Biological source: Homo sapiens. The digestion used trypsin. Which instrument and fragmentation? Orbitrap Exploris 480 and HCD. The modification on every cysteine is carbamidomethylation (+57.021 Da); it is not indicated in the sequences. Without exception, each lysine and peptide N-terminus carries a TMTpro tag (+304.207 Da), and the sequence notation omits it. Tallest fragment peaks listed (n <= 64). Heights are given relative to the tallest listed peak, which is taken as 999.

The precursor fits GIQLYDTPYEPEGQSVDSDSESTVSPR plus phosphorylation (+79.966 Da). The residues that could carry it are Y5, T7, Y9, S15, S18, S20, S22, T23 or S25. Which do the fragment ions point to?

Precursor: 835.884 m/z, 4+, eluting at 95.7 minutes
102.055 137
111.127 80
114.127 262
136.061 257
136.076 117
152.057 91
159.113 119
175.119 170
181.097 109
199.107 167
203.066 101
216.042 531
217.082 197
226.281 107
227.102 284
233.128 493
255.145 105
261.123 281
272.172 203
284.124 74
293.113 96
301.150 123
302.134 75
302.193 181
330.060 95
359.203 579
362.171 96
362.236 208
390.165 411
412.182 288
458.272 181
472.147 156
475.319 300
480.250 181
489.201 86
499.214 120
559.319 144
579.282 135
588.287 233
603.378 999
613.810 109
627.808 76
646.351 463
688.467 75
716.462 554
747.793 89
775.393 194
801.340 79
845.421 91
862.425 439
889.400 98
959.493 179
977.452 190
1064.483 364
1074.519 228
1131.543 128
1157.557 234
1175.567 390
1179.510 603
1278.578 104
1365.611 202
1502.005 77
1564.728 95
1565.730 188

The residue carrying it is Y5: GIQLY[Phospho]DTPYEPEGQSVDSDSESTVSPR. It is Y5, and not T7, that fits b5 at 959.493 and b6 at 1074.519. The evidence from b5 at 959.493, b6 at 1074.519 and b7 at 1175.567 fits Y5 and not Y9. Ion evidence (b6 at 1074.519, b7 at 1175.567 and y13 at 1365.611) fits Y5, not S15.

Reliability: 99%
Assigned peaks: imm. E = 102.055, imm. Y = 136.076, y1 = 175.119, internal TP-H2O = 181.097, internal TP = 199.107, internal DS = 203.066, imm. Y(ph) = 216.042, internal DT = 217.082, internal EP = 227.102, internal PY-CO = 233.128, y2-NH3 = 255.145, internal PY = 261.123, y2 = 272.172, internal PEG = 284.124, internal YE = 293.113, internal SVD = 302.134, y3 = 359.203, internal TPY = 362.171, b1 = 362.236, internal PYE = 390.165, internal PEGQ = 412.182, y4 = 458.272, internal LY[Phospho]D = 472.147, b2 = 475.319, internal PEGQS = 499.214, y5 = 559.319, b3 = 603.378, y6 = 646.351, a4 = 688.467, b4 = 716.462, y7 = 775.393, y8 = 862.425, b5 = 959.493, y9 = 977.452, y10 = 1064.483, b6 = 1074.519, b7-H2O = 1157.557, b7 = 1175.567, y11 = 1179.510, y12 = 1278.578, y13 = 1365.611, b10 = 1564.728